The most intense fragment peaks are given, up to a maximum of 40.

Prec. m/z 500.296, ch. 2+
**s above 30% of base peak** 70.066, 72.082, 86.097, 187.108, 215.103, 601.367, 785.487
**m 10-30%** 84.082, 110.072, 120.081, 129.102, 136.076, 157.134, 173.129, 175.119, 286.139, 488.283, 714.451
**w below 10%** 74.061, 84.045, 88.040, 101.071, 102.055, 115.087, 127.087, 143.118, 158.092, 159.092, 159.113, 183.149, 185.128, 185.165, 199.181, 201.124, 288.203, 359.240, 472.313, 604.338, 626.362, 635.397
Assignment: DVALLEALR (prob. 99%)
Mods: none | Elemental formula: C44H78N12O14 | Calculated monoisotopic mass: 998.5760 Da | Matched intensity: 66% | Bond coverage: 7 of 8 | Protein's organism: Myxococcus xanthus
Fragment matches:
72.082 → immonium V
84.045 → immonium E-H2O
86.097 → immonium L/I
88.040 → a1+
102.055 → immonium E
157.134 → int. AL-CO
158.092 → y1-NH3+
175.119 → y1+
185.128 → int. AL
187.108 → a2+
215.103 → b2+
286.139 → b3+
288.203 → y2+
359.240 → y3+
488.283 → y4+
601.367 → y5+
714.451 → y6+
785.487 → y7+

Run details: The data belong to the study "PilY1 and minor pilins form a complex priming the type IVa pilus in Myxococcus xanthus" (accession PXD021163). Taxonomy: Myxococcus xanthus DK 1622. Conditions of this sample: strain: DK1622 derivative. Protease for the digest: trypsin. Run on Q Exactive.